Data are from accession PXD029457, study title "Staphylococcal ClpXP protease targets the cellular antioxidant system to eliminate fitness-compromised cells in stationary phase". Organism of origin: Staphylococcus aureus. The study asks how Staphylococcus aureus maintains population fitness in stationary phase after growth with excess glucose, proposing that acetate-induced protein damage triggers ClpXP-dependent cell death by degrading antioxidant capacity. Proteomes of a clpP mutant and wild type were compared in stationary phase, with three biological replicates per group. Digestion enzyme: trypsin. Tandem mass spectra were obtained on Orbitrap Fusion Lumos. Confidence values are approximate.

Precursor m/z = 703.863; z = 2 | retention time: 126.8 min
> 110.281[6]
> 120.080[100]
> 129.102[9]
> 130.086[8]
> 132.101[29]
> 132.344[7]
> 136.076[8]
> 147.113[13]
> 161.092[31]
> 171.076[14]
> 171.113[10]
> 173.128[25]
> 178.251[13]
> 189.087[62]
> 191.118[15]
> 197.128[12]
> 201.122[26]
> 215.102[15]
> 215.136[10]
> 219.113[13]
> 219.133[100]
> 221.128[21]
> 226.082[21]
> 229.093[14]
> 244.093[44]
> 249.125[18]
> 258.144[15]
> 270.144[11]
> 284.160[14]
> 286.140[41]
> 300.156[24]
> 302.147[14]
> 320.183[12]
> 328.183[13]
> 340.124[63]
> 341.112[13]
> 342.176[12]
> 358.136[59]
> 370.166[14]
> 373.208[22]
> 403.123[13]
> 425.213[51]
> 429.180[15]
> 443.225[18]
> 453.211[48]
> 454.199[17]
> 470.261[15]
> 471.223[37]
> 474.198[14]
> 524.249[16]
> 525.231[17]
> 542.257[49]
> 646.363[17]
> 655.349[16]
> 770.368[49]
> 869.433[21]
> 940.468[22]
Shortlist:
  ENNIAIDVAFTSL: 0.99
Modified residues: none | Monoisotopic mass: 1405.7089 Da | Matched intensity: 76% | Bond coverage: 11 of 12 | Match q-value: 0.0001 | Source protein: 2,3-bisphosphoglycerate-dependent phosphoglycerate mutase (gpmA, P65708) | Species: Staphylococcus aureus | Cleavage: one end was not made by the enzyme | Order not shown by the fragments: E1-N2
Ion assignments:
> 110.281[6] <?>
> 120.080[100] <Imm-F>
> 129.102[9] <?>
> 130.086[8] <?>
> 132.101[29] <y1>
> 132.344[7] <?>
> 136.076[8] <?>
> 147.113[13] <?>
> 161.092[31] <internal TS-CO>
> 171.076[14] <internal TS-H2O>
> 171.113[10] <internal VA>
> 173.128[25] <?>
> 178.251[13] <?>
> 189.087[62] <internal TS>
> 191.118[15] <internal AF-CO>
> 197.128[12] <?>
> 201.122[26] <y2-H2O>
> 215.102[15] <internal DV>
> 215.136[10] <?>
> 219.113[13] <internal AF>
> 219.133[100] <y2>
> 221.128[21] <internal FT-CO>
> 226.082[21] <b2-H2O>
> 229.093[14] <internal NN>
> 244.093[44] <b2>
> 249.125[18] <internal FT>
> 258.144[15] <?>
> 270.144[11] <?>
> 284.160[14] <?>
> 286.140[41] <internal DVA>
> 300.156[24] <internal AID>
> 302.147[14] <?>
> 320.183[12] <y3>
> 328.183[13] <?>
> 340.124[63] <b3-H2O>
> 341.112[13] <b3-NH3>
> 342.176[12] <internal NNI>
> 358.136[59] <b3>
> 370.166[14] <?>
> 373.208[22] <?>
> 403.123[13] <?>
> 425.213[51] <?>
> 429.180[15] <?>
> 443.225[18] <a4>
> 453.211[48] <b4-H2O>
> 454.199[17] <b4-NH3>
> 470.261[15] <?>
> 471.223[37] <b4>
> 474.198[14] <?>
> 524.249[16] <b5-H2O>
> 525.231[17] <b5-NH3>
> 542.257[49] <b5>
> 646.363[17] <?>
> 655.349[16] <b6>
> 770.368[49] <b7>
> 869.433[21] <b8>
> 940.468[22] <b9>